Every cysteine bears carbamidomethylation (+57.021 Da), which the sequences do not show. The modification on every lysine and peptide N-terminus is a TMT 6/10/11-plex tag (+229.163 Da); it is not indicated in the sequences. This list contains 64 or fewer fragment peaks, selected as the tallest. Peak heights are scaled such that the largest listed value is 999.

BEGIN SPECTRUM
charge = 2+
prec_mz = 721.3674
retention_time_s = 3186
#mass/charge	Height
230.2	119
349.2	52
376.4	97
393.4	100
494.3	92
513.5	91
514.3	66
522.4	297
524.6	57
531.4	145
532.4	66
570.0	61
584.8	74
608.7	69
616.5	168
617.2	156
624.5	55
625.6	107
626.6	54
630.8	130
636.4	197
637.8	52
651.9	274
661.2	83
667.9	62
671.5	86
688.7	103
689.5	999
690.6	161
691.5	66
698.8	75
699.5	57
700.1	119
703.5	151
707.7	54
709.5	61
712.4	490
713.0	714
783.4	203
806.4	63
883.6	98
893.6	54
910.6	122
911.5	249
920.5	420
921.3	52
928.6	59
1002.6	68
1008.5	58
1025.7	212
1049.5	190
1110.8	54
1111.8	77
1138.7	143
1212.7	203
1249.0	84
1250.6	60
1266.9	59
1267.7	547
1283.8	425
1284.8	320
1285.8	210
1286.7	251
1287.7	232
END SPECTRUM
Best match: YENFQNLER (prob. 99%)
Modifications: only the fixed ones
Mass error: +0.1 ppm
Share of listed intensity explained: 35%
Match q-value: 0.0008
Protein: Macrophage galactose N-acetyl-galactosamine specific lectin 2 (Mgl2, A9XX86)
Location: 5-13
Taxon: Mus musculus
Measured neutral mass: 1440.720 Da
Order taken from the database: none
Peak labels:
531.4,y4
806.4,y6
920.5,y7
1049.5,y8
393.4,b1
522.4,b2
636.4,b3
783.4,b4
911.5,b5
1025.7,b6
1138.7,b7
1267.7,b8
893.6,b5-H2O
1008.5,b6-NH3
1250.6,b8-NH3
494.3,a2
712.4,p-H2O^2+
532.4,y4 isotope

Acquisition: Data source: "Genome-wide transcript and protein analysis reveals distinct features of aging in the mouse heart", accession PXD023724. The sample material stems from Mus musculus. Cross-sectional aging study of hearts from genetically diverse Diversity Outbred mice at 6, 12 and 18 months of age, combining transcriptome and TMT proteome data to find age-related changes and genetic loci modulating them. Ten mice of mixed age and sex were labelled per TMT 10-plex batch, and each batch was fractionated. The sample: strain: Diversity Outbred; material: heart; mixed in run: 10 mice of ages 6, 12 and 18 months, both sexes. Proteins were subjected to digestion with trypsin. MS2 spectra: CID, acquired on Orbitrap Fusion. MS2 resolution: low (0.5 m/z tolerance).